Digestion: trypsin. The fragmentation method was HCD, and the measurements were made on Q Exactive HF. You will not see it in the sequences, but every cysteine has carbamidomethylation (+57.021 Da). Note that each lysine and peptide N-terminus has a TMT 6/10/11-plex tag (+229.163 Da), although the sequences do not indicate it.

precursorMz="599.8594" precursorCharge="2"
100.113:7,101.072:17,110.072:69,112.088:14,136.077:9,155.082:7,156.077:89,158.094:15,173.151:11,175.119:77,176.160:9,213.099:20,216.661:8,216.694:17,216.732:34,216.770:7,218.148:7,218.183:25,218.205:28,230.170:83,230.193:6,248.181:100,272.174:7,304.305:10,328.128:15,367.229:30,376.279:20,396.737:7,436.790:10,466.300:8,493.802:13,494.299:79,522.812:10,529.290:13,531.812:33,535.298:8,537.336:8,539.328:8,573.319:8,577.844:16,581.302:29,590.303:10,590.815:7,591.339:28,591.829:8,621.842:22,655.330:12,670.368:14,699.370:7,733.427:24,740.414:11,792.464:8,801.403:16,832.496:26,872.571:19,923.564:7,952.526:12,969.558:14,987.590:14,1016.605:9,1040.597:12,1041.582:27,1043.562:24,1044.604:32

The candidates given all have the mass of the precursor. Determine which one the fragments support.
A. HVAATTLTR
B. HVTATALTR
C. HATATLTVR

A; HVAATTLTR. Count of matched b and y ions: 8 for A, 6 for B and 3 for C.

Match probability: 99%
Explained peaks: 175.119 is y1; 591.339 is y5; 733.427 is y7; 832.496 is y8; 367.229 is b1; 466.300 is b2; 537.336 is b3; 923.564 is b7; 158.094 is y1-NH3; 792.464 is b6-H2O; 396.737 is b6-H2O 2+; 110.072 is imm H; 112.088 is imm R-NH3; 230.170 is cleaved tag